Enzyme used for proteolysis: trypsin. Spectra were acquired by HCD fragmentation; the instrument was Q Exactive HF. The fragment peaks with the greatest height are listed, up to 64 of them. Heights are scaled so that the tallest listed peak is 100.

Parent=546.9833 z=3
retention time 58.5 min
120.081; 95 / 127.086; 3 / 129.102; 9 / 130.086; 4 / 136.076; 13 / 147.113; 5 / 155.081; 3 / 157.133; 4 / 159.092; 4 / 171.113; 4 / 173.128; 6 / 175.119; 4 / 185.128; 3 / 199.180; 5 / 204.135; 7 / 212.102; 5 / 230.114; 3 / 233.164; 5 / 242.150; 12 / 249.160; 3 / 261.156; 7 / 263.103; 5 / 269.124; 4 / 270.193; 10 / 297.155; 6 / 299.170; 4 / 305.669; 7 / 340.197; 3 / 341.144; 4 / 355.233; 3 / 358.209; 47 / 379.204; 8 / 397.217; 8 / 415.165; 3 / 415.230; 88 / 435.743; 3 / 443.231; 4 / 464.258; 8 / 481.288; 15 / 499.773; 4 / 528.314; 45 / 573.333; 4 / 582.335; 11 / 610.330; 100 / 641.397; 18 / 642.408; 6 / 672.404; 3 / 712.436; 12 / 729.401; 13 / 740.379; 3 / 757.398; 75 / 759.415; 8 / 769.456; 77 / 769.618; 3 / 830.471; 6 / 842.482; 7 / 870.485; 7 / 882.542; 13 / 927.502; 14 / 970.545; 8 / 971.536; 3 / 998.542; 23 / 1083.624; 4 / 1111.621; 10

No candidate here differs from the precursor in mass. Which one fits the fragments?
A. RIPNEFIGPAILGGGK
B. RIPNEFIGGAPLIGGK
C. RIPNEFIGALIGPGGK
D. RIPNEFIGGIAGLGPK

Final answer: C, RIPNEFIGALIGPGGK. In terms of matched b and y ions, the counts are 16 for A, 16 for B, 23 for C and 14 for D.

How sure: near certain
Matched peaks: b5 610.330 | immonium F 120.081 | y5 415.230 | y9 769.456 | b6 757.398 | y4 358.209 | y6 528.314 | b9 998.542 | y7 641.397 | b4 481.288 | b8 927.502 | y10 882.542 | a6 729.401 | internal-IGA 242.150 | y8 712.436 | a5 582.335 | b10 1111.621 | b2 270.193 | y1-H2O 129.102 | b8^2+ 464.258 | b6^2+ 379.204 | a9 970.545 | a7 842.482 | b5^2+ 305.669 | y3 261.156 | b7 870.485 | y2 204.135 | b5-NH3^2+ 297.155 | y1 147.113 | internal-PN 212.102 | a10 1083.624 | internal-GPGG 269.124 | b3-H2O^2+ 175.119 | internal-IG 171.113 | y1-NH3 130.086 | b9^2+ 499.773 | internal-AL-CO 157.133 | internal-PNE 341.144 | b7^2+ 435.743 | y4-H2O 340.197 | internal-GP 155.081 | b2-NH3^2+ 127.086 | internal-IGAL 355.233 | internal-AL 185.128 | b6-NH3 740.379